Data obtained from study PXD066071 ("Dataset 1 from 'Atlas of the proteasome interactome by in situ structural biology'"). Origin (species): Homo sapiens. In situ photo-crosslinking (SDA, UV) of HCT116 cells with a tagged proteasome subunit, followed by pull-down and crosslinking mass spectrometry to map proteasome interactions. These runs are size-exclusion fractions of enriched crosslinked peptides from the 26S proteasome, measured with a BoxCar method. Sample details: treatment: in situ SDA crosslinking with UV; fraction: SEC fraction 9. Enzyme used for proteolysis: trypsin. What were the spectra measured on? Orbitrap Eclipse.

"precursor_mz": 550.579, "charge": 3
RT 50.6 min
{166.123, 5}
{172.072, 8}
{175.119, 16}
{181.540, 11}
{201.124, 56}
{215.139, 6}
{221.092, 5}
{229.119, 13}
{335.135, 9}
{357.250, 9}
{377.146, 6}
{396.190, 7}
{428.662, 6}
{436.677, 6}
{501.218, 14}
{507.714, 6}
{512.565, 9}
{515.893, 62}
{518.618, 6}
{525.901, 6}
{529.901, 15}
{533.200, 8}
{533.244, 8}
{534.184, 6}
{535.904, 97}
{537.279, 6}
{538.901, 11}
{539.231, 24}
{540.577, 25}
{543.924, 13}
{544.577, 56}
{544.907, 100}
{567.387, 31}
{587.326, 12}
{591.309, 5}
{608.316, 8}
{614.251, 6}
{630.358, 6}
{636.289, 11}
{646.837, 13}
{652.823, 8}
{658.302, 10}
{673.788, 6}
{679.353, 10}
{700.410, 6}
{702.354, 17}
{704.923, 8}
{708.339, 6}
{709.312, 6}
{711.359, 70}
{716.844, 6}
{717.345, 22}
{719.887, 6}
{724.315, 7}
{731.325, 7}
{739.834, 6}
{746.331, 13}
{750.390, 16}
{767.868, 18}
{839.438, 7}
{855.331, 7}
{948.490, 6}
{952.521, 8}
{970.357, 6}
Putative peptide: NGYELSPTAAANFTR plus a calcium ion in place of two protons (+37.947 Da), site not determined
Probability: 0.75
Fragment annotation:
{166.123, 5} (?)
{172.072, 8} (b2)
{175.119, 16} (y1)
{181.540, 11} (?)
{201.124, 56} (?)
{215.139, 6} (?)
{221.092, 5} (?)
{229.119, 13} (?)
{335.135, 9} (b3)
{357.250, 9} (?)
{377.146, 6} (?)
{396.190, 7} (?)
{428.662, 6} (?)
{436.677, 6} (?)
{501.218, 14} (?)
{507.714, 6} (?)
{512.565, 9} (y14+++)
{515.893, 62} (?)
{518.618, 6} (?)
{525.901, 6} (?)
{529.901, 15} (?)
{533.200, 8} (?)
{533.244, 8} (?)
{534.184, 6} (?)
{535.904, 97} (?)
{537.279, 6} (y4)
{538.901, 11} (?)
{539.231, 24} (?)
{540.577, 25} (?)
{543.924, 13} (?)
{544.577, 56} (parent-H2O+++)
{544.907, 100} (parent-NH3+++)
{567.387, 31} (?)
{587.326, 12} (?)
{591.309, 5} (?)
{608.316, 8} (y5)
{614.251, 6} (?)
{630.358, 6} (?)
{636.289, 11} (?)
{646.837, 13} (?)
{652.823, 8} (?)
{658.302, 10} (y12++)
{673.788, 6} (?)
{679.353, 10} (y6)
{700.410, 6} (?)
{702.354, 17} (?)
{704.923, 8} (?)
{708.339, 6} (?)
{709.312, 6} (?)
{711.359, 70} (?)
{716.844, 6} (?)
{717.345, 22} (?)
{719.887, 6} (?)
{724.315, 7} (?)
{731.325, 7} (y13-NH3++)
{739.834, 6} (y13++)
{746.331, 13} (?)
{750.390, 16} (y7)
{767.868, 18} (?)
{839.438, 7} (?)
{855.331, 7} (?)
{948.490, 6} (y9)
{952.521, 8} (?)
{970.357, 6} (?)